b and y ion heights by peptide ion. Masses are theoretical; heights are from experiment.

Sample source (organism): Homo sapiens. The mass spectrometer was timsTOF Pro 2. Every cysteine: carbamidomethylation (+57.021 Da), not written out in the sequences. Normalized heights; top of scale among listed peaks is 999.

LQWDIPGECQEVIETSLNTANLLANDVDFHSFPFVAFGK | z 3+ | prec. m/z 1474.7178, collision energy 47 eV
428.229 : 799 b3; 656.340 : 571 b5; 899.433 : 828 y16(2+); 1136.589 : 656 y10; 1363.185 : 999 y25(2+); 1455.657 : 656 b12; 1484.248 : 714 y27(2+)

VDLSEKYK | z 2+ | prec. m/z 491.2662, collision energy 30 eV
215.103 : 359 b2; 310.176 : 382 y2; 415.219 : 211 b4; 438.271 : 851 y3; 567.314 : 437 y4; 654.346 : 913 y5; 767.430 : 343 y6; 882.457 : 999 y7

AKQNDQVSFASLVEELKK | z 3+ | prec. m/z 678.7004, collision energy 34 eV
275.208 : 577 y2; 328.198 : 618 b3; 343.167 : 999 b6(2+); 373.226 : 247 y6(2+); 388.292 : 216 y3; 392.701 : 258 b7(2+); 436.217 : 360 b8(2+); 442.241 : 649 b4
473.284 : 505 y8(2+); 509.751 : 299 b9(2+); 517.334 : 628 y4; 545.270 : 608 b10(2+); 557.268 : 402 b5; 582.337 : 216 y10(2+); 625.853 : 206 y11(2+); 646.377 : 773 y5
675.387 : 906 y12(2+); 685.326 : 649 b6; 745.445 : 258 y6; 784.395 : 258 b7; 858.529 : 247 y7; 871.427 : 360 b8; 880.447 : 113 b16(2+); 917.981 : 113 y16(2+)
945.562 : 237 y8; 1016.599 : 268 y9; 1089.532 : 175 b10; 1163.667 : 124 y10; 1250.699 : 134 y11

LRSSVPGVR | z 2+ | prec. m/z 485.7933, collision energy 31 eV
175.119 : 19 y1; 270.192 : 97 b2; 274.187 : 36 y2; 331.209 : 77 y3; 357.224 : 37 b3; 428.262 : 559 y4; 444.257 : 132 b4; 527.330 : 151 y5
543.325 : 628 b5; 614.362 : 279 y6; 640.378 : 22 b6; 697.399 : 562 b7; 701.394 : 999 y7; 796.468 : 128 b8; 857.495 : 15 y8

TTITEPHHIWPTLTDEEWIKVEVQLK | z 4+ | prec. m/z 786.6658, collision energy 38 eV
417.234 : 143 b4; 487.324 : 571 y4; 515.769 : 485 b9(2+); 616.366 : 385 y5; 636.372 : 157 y10(2+); 715.435 : 143 y6; 808.930 : 571 y13(2+); 843.530 : 357 y7
865.472 : 414 y14(2+); 915.996 : 200 y15(2+); 917.448 : 143 b8; 956.614 : 714 y8; 964.522 : 285 y16(2+); 1030.532 : 457 b9; 1057.562 : 300 y17(2+); 1142.693 : 157 y9
1271.736 : 999 y10; 1616.853 : 357 y13

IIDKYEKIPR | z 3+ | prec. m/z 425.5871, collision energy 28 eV
227.175 : 169 b2; 272.172 : 569 y2; 385.256 : 999 y3; 513.351 : 845 y4; 524.793 : 661 y8(2+); 581.335 : 430 y9(2+); 642.393 : 599 y5; 805.457 : 799 y6
933.552 : 768 y7; 1048.579 : 353 y8

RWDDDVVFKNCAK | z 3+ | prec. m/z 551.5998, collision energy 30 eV
343.188 : 378 b2; 378.181 : 157 y3; 384.197 : 243 y6(2+); 394.172 : 735 b6(2+); 433.731 : 392 y7(2+); 458.215 : 364 b3; 483.266 : 606 y8(2+); 492.223 : 592 y4
573.242 : 364 b4; 620.318 : 300 y5; 638.309 : 364 b10(2+); 688.269 : 999 b5; 767.387 : 571 y6; 787.337 : 757 b6; 866.455 : 157 y7; 886.405 : 235 b7

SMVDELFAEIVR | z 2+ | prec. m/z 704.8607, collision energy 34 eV
219.080 : 621 b2; 516.314 : 635 y4; 587.351 : 797 y5; 734.420 : 999 y6; 847.504 : 837 y7; 976.546 : 283 y8; 1091.573 : 580 y9; 1190.642 : 661 y10

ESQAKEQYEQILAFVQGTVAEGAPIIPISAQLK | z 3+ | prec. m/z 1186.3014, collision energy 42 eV
459.293 : 575 y4; 540.345 : 726 y10(2+); 546.325 : 151 y5; 756.461 : 212 y7; 759.875 : 363 b13(2+); 869.545 : 409 y8; 882.944 : 802 b15(2+); 964.437 : 787 b8
1075.542 : 605 b19(2+); 1079.682 : 605 y10; 1111.060 : 166 b20(2+); 1150.719 : 409 y11; 1175.582 : 348 b21(2+); 1204.092 : 439 b22(2+); 1207.741 : 151 y12; 1239.611 : 696 b23(2+)
1334.622 : 182 b11; 1336.783 : 454 y13; 1344.679 : 711 b25(2+); 1401.221 : 999 b26(2+); 1407.821 : 605 y14; 1506.290 : 182 b28(2+)

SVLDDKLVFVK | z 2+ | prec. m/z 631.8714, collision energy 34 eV
300.192 : 568 b3; 393.250 : 579 y3; 415.219 : 511 b4; 492.318 : 704 y4; 530.246 : 148 b5; 605.402 : 613 y5; 733.497 : 999 y6; 771.425 : 114 b7
848.524 : 420 y7; 870.493 : 125 b8; 963.551 : 375 y8; 1017.562 : 148 b9; 1076.635 : 556 y9; 1116.630 : 136 b10; 1175.703 : 125 y10

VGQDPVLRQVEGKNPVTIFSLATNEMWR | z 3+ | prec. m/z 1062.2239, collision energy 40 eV
361.198 : 611 y2; 497.277 : 388 b9(2+); 621.281 : 910 y4; 703.891 : 999 b13(2+); 735.324 : 850 y5; 760.913 : 820 b14(2+); 836.372 : 328 y6; 907.409 : 462 y7
966.039 : 194 b18(2+); 1096.562 : 552 y19(2+); 1107.525 : 581 y9; 1139.631 : 432 b21(2+); 1175.150 : 373 b22(2+); 1221.659 : 611 b11; 1225.674 : 910 b23(2+); 1254.594 : 328 y10
1347.217 : 149 b25(2+)